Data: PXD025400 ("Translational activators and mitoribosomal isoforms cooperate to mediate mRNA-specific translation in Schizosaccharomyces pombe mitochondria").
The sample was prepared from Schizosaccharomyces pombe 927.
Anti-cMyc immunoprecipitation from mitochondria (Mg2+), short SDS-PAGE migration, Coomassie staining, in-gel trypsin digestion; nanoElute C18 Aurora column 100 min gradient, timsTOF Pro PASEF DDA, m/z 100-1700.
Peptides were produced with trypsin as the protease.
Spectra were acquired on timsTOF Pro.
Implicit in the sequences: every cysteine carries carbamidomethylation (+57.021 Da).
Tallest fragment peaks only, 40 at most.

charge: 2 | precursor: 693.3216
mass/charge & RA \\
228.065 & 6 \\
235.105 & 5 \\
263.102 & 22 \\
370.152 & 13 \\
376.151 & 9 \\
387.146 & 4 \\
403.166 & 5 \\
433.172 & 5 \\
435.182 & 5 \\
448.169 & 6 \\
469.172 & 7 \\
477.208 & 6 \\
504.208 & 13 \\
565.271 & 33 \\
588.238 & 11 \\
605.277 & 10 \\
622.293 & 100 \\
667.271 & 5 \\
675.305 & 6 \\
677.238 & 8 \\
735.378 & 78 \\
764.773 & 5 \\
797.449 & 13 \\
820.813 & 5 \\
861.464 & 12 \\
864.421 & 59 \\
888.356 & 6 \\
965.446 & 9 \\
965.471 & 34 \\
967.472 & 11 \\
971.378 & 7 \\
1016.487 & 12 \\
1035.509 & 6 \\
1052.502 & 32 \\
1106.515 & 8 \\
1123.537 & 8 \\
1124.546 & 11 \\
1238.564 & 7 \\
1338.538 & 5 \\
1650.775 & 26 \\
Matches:
  FDASTELGFNER [high, 99%]
Formula: C60H88N16O22; Error: +2.0 ppm; Matched intensity: 65%; Bonds covered: 8 of 11; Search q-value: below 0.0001; Source protein: Glucosidase 2 subunit alpha (gls2, Q9US55); Location: 127-138; Protein's organism: Schizosaccharomyces pombe; Observed mass: 1384.629 Da
Interpreted peaks:
565.271,y4
622.293,y5
735.378,y6
864.421,y7
965.471,y8
1052.502,y9
1123.537,y10
1238.564,y11
263.102,b2
1106.515,y10-17
504.208,b5-18
235.105,a2
1124.546,y10 iso1